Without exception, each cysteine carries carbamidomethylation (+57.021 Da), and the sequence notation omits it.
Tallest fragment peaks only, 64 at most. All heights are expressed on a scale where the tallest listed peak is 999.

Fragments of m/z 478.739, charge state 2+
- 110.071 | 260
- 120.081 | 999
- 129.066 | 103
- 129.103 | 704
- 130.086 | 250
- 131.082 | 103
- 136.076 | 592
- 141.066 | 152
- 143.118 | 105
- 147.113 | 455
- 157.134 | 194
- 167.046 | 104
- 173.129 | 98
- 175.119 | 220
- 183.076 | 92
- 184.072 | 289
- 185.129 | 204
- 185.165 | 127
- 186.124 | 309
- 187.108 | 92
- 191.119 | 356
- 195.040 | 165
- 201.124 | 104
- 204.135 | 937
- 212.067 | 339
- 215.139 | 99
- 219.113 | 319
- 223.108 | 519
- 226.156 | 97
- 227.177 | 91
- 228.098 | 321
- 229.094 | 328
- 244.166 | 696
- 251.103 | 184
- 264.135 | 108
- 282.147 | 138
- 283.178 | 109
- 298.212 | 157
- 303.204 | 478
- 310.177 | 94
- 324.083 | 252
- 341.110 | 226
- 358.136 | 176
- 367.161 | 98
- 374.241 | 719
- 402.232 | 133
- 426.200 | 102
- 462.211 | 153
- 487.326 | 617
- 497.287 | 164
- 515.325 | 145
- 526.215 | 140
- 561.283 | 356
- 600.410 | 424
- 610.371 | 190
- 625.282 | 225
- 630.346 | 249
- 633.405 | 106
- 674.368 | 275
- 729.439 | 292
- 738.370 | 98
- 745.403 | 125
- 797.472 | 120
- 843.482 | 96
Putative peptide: FAIVM(ox)M(ox)GR, probable, 90%
Modified residues: oxidation on M5 and oxidation on M6
Backbone bonds with an ion: 4 of 7
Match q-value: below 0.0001
Source protein: Ubiquitin carboxyl-terminal hydrolase 7 (USP7, Q93009)
Location: 1040-1047
Peaks accounted for: 120.081 (F immonium); 175.119 (y1); 191.119 (a2); 219.113 (b2); 462.211 (y4-CH4SO); 526.215 (y4); 561.283 (y5-CH4SO); 625.282 (y5); 674.368 (y6-CH4SO); 738.370 (y6); 745.403 (y7-CH4SO)

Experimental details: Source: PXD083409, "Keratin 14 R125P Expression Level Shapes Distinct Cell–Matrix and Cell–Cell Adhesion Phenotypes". Sample origin: Homo sapiens. Cells grown 72 h, crosslinked with DTBP, lysed in RIPA, cell bodies washed off, adhesion complexes scraped, acetone-precipitated, in-gel trypsin digested; nanoLC-MS/MS (UltiMate 3000, Q Exactive HF, 60 min gradient), Mascot/Scaffold spectral counting. Recorded for this sample: material: integrin adhesion complexes from keratinocytes; time: 72 h culture; extract: DTBP-crosslinked integrin adhesion complex isolation, in-gel trypsin digestion. The proteins underwent trypsin digestion. Recorded on Q Exactive HF.